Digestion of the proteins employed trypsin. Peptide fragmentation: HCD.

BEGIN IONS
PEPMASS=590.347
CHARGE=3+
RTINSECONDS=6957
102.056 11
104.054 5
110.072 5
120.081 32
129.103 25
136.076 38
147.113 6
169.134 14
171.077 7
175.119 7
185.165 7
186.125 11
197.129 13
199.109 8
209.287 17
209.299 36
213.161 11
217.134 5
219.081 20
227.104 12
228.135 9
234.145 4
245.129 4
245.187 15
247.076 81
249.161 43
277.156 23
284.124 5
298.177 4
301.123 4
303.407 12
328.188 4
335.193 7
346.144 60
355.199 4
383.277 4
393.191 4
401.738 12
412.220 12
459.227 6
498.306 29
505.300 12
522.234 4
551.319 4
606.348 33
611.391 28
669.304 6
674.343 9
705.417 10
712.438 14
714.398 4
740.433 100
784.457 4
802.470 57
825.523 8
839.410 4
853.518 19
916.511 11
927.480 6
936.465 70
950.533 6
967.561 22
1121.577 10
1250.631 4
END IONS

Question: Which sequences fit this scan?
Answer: RIIDLEINPVTGLTSK [very strong]

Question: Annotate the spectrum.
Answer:
- immonium E, 102.056
- y(1)-H2O, 129.103
- y(1), 147.113
- y(2), 234.145
- int PVT, 298.177
- y(3), 335.193
- int PVTG, 355.199
- b(3), 383.277
- y(8)++, 401.738
- int NPVT, 412.220
- b(4), 498.306
- y(5), 505.300
- y(6), 606.348
- b(5), 611.391
- y(7), 705.417
- a(6), 712.438
- b(6), 740.433
- y(8)-H2O, 784.457
- y(8), 802.470
- a(7), 825.523
- b(7), 853.518
- y(9), 916.511
- b(8)-NH3, 950.533
- b(8), 967.561

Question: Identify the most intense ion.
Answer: m/z 740.433 is b(6): the first 6 residues (RIIDLE), charge 1+.

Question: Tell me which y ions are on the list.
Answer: y1, y2, y3, y5, y6, y7, y8 and y9.

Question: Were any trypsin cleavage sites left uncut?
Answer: No cut occurred after R1, so the count is 1.

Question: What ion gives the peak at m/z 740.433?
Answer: m/z 740.433 is due to b(6), that is, the first 6 residues (RIIDLE), charge 1+.